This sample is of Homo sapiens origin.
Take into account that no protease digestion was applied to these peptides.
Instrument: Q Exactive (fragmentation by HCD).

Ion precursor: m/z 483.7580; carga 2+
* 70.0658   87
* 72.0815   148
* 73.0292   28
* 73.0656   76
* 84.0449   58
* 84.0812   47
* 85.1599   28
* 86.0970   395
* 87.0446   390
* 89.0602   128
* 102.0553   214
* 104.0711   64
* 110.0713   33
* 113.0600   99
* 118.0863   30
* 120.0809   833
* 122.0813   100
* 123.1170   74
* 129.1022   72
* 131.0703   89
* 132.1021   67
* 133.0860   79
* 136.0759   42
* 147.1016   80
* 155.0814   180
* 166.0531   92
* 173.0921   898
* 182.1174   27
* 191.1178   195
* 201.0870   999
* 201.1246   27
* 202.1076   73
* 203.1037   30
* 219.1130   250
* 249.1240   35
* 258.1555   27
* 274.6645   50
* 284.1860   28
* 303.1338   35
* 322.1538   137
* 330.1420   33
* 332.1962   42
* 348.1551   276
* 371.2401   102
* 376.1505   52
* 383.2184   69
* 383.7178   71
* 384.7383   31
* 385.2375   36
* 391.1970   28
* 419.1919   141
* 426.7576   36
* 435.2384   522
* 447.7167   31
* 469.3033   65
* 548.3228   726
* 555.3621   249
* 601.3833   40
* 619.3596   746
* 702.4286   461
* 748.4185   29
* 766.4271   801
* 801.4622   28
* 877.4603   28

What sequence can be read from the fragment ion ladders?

Charge 2+ and m/z 483.7580 put the neutral mass of the precursor at 965.501 Da.

Reading the y ions from the C-terminus, with water plus a proton (19.018) as the start:
y1 166.0531: +147.0353 = M(+15.99)
y2 322.1538: +156.1007 = R
y3 435.2384: +113.0846 = L/I
y4 548.3228: +113.0844 = L/I
y5 619.3596: +71.0368 = A
y6 766.4271: +147.0675 = F
Last y ion to MH+: 200.08 = a gap that fits A + E, or C + P (order open)

With a proton (1.007) as the starting point, the b ladder from the N-terminus reads:
b2 201.0870: +200.0797 = a gap that fits A + E, or C + P (order open)
b3 348.1551: +147.0681 = F
b4 419.1919: +71.0368 = A
b ion 801.4622: +382.2703 = a gap, not read here
End of the b ladder to MH+ - H2O: 147.04 = M(+15.99)

These singly charged ions give only part of the sequence: (200.0797 Da)FALLRM(ox). L is written for L/I.

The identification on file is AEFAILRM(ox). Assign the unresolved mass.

200.0797 Da is AE, whose residues add up to 200.080.
The peptide's calculated mass is 965.500 Da.

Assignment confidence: high, 99%
Peak assignments: imm E-H2O at 84.04, imm L/I at 86.10, imm E at 102.06, imm F at 120.08, y(1) at 166.05, a(2) at 173.09, internal-FA-CO at 191.12, b(2) at 201.09, internal-FA at 219.11, y(2)-CH4SO at 258.16, y(4)^2 at 274.66, y(2) at 322.15, b(3)-H2O at 330.14, internal-FAI at 332.20, b(3) at 348.16, y(3)-CH4SO at 371.24, y(6)^2 at 383.72, a(4) at 391.20, b(4) at 419.19, y(3) at 435.24, y(4) at 548.32, y(5)-CH4SO at 555.36, y(5) at 619.36, y(6)-CH4SO at 702.43, y(6) at 766.43, b(7) at 801.46, y(7)-H2O at 877.46